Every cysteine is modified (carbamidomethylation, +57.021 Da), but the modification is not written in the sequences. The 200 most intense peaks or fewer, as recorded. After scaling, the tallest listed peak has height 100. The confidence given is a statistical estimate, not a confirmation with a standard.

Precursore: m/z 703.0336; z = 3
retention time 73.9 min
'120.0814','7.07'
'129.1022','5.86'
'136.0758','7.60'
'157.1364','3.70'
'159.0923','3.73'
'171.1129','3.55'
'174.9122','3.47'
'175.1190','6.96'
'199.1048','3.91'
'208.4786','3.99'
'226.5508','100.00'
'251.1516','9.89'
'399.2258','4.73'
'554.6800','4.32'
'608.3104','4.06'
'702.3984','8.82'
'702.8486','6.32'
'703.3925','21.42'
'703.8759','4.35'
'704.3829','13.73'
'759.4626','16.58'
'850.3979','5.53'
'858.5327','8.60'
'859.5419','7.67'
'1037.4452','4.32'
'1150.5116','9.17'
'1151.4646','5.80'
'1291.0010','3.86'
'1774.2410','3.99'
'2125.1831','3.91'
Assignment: HLPVCNEEGNVVGLLDITK
ID confidence: 0.90
Lower-ranked matches: none in contention
PTMs: only the fixed ones
Elemental formula: C91H151N25O30S
Precursor mass error: +0.5 ppm
Explained intensity: 23%
Bond coverage: 5 of 18
Residues the ladder does not order: H1-L2, P3-E7, E8-N10, G13-K19
Annotated peaks: 759.4626 y7, 251.1516 b2, 1150.5116 b10, 858.5327 y8, 859.5419 y8 M+1, 129.1022 y1-H2O, 850.3979 b7, 399.2258 int(GLLD)

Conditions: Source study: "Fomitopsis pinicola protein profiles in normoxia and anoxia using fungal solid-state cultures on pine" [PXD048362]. Taxonomy: Fomitopsis pinicola. Proteins were subjected to digestion with trypsin. Spectra from Orbitrap Exploris 480.